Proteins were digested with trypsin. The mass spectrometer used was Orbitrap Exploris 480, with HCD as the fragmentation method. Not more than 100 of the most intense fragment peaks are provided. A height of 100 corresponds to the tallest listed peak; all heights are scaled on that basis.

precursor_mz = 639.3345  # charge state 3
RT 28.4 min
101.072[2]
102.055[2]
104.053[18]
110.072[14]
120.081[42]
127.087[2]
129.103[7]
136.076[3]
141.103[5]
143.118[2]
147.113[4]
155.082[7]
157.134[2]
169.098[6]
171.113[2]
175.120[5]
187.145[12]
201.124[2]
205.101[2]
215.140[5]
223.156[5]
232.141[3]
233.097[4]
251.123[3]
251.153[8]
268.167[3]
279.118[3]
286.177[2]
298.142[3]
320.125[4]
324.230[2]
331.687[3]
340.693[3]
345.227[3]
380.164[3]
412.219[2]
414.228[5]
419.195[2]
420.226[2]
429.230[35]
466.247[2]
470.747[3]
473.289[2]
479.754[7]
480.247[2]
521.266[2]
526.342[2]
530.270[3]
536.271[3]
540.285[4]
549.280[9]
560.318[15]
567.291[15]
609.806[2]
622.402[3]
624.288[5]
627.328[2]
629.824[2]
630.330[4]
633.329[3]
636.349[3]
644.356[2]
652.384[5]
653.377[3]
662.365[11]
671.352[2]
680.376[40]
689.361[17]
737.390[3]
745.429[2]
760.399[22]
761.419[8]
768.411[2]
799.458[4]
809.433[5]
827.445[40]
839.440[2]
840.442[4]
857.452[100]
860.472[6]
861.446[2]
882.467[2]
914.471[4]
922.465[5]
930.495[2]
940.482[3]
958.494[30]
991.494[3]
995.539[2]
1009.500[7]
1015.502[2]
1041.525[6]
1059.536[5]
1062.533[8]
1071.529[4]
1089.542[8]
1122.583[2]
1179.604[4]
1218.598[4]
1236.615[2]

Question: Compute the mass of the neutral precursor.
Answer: 1914.982 Da, which is the difference m/z − 1.00728 multiplied by 3.

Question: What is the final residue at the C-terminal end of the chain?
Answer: That is arginine (R).

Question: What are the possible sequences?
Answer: HLGGTTIFMTPAESQLGR
P(correct): 0.99
Lower-ranked matches: none in contention

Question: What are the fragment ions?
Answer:
m/z 857.452: y8
m/z 120.081: immonium F
m/z 827.445: b8
m/z 680.376: b7
m/z 429.230: y8(2+)
m/z 958.494: b9
m/z 760.399: y7
m/z 104.053: immonium M
m/z 689.361: y6
m/z 560.318: y5
m/z 567.291: b6
m/z 110.072: immonium H
m/z 187.145: TI-28 internal
m/z 662.365: b7-18
m/z 549.280: b6-18
m/z 1089.542: y10
m/z 251.153: b2
m/z 479.754: b9(2+)
m/z 169.098: PA internal
m/z 1041.525: b10-18
m/z 223.156: a2
m/z 215.140: TI internal
m/z 414.228: b8(2+)
m/z 175.120: y1
m/z 1059.536: b10
m/z 652.384: a7
m/z 809.433: b8-18
m/z 141.103: PA-28 internal
m/z 1071.529: y10-18
m/z 233.097: MT internal
m/z 1218.598: y11-18
m/z 633.329: p-18(3+)
m/z 380.164: FMT internal
m/z 530.270: b10(2+)
m/z 536.271: y10-18(2+)
m/z 331.687: b7-18(2+)
m/z 940.482: b9-18
m/z 340.693: b7(2+)
m/z 251.123: FM-28 internal
m/z 279.118: FM internal
m/z 470.747: b9-18(2+)
m/z 232.141: y2
m/z 345.227: y3
m/z 298.142: PAE internal
m/z 1236.615: y11
m/z 930.495: a9
m/z 205.101: MT-28 internal
m/z 839.440: y8-18
m/z 102.055: immonium E
m/z 671.352: y6-18
m/z 473.289: y4
m/z 171.113: LG internal
m/z 143.118: LG-28 internal
m/z 420.226: y8-18(2+)
m/z 609.806: y11-18(2+)
m/z 466.247: b5
m/z 521.266: b10-18(2+)
m/z 101.072: immonium Q

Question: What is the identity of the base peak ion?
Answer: The peak at m/z 857.452 belongs to y8, i.e. the last 8 residues (PAESQLGR), charge 1+.

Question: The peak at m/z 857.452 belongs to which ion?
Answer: The peak at m/z 857.452 is the ion y8, which here means the last 8 residues (PAESQLGR), charge 1+.

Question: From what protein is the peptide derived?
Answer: Ornithine carbamoyltransferase (argF, Q72D35, Nitratidesulfovibrio vulgaris), residues 62 to 79.